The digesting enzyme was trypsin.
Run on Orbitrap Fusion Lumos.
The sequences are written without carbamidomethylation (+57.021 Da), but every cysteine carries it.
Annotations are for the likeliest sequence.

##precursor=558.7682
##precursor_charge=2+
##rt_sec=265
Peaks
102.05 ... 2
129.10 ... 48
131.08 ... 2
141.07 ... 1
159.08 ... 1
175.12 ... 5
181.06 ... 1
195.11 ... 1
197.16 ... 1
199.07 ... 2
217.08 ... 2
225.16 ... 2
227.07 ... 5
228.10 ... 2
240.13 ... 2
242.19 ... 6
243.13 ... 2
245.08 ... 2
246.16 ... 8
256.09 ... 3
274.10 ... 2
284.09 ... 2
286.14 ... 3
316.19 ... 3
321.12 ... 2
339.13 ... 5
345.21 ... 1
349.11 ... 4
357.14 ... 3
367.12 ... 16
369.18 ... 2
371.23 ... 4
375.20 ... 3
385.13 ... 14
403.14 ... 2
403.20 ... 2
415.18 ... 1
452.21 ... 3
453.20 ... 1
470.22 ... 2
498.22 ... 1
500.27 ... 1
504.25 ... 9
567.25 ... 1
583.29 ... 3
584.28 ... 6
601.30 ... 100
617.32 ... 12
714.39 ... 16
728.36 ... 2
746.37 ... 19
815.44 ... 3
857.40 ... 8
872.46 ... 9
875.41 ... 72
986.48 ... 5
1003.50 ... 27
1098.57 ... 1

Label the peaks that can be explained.
175.12 is y1+ | 403.20 is y3+ | 601.30 is y5+ | 714.39 is y6+ | 815.44 is y7+ | 872.46 is y8+ | 245.08 is b2+ | 403.14 is b4+ | 583.29 is y5-H2O+ | 584.28 is y5-NH3+ | 227.07 is b2-H2O+ | 284.09 is b3-H2O+ | 385.13 is b4-H2O+ | 498.22 is b5-H2O+ | 102.05 is a1+ | 217.08 is a2+ | 274.10 is a3+

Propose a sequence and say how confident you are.
EDGTLPTNNR
Chance of being right: 0.99
Close rivals: -

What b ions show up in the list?
b2 and b4.

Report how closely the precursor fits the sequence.
Referenced to the computed m/z of 558.7676, the error is +1.0 ppm.

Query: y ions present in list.
y1, y3, y5, y6, y7 and y8.

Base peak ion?
m/z 601.30 is due to y5+, that is, the last 5 residues (PTNNR), charge 1+.